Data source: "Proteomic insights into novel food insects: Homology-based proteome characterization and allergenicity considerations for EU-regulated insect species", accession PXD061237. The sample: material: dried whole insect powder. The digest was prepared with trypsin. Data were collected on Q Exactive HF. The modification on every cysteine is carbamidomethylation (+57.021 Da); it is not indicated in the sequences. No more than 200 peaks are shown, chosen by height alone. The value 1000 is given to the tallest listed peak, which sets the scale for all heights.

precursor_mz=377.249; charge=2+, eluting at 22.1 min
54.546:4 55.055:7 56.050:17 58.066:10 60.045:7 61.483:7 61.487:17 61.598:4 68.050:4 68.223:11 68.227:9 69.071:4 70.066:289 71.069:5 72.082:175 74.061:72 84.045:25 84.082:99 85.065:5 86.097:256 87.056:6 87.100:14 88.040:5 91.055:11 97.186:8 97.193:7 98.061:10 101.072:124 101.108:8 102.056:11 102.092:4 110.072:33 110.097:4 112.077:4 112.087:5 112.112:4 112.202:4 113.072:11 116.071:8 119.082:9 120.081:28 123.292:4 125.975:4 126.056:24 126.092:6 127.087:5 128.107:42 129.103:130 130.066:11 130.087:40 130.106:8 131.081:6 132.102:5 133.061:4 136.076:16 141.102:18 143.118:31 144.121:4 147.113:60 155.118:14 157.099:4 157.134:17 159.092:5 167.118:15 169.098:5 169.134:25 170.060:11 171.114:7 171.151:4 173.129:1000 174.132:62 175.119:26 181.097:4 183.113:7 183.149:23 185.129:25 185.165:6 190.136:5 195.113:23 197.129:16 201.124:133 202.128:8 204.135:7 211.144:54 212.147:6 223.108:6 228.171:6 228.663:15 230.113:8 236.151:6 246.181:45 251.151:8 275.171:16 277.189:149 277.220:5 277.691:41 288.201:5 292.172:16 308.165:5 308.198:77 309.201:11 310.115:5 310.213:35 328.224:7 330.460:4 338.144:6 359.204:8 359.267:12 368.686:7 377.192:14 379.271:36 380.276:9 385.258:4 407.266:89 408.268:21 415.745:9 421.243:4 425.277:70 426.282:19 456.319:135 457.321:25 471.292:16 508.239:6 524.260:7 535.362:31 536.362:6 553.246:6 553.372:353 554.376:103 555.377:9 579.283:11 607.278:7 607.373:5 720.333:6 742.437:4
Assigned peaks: y1 (147.113), y2 (246.181), y3 (359.267), y4 (456.319), y4^2 (228.663), y5 (553.372), y5^2 (277.189), b2 (201.124), y1-H2O (129.103), y1-NH3 (130.087), y2-H2O (228.171), b2-H2O (183.113), a1 (74.061), a2 (173.129), internal-PP-CO (167.118), internal-VP-CO (169.134), internal-PL-CO (183.149), internal-PP (195.113), internal-VP (197.129), internal-PL (211.144), internal-PPL (308.198), internal-PLV (310.213), internal-VPPL (407.266), Imm-P (70.066), Imm-V (72.082), Imm-K-NH3 (84.082), Imm-L/I (86.097), Imm-K (101.108), Imm-P M+1 (71.069), Imm-L/I M+1 (87.100), y1-H2O M+1 (130.106), a2 M+1 (174.132), b2 M+1 (202.128), internal-PL M+1 (212.147), y5^2 M+1 (277.691), internal-PPL M+1 (309.201), internal-VPPL M+1 (408.268), y4 M+1 (457.321), y5 M+1 (554.376), y5 M+2 (555.377)
Peptide: TVPPLVK
Certainty: secure
Mods: none | Molecular formula: C36H64N8O9 | Monoisotopic mass: 752.4796 Da | Matched intensity: 76% | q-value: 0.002 | Peptide ends: one end was not made by the enzyme | Residues whose order the peaks leave open: T1-V2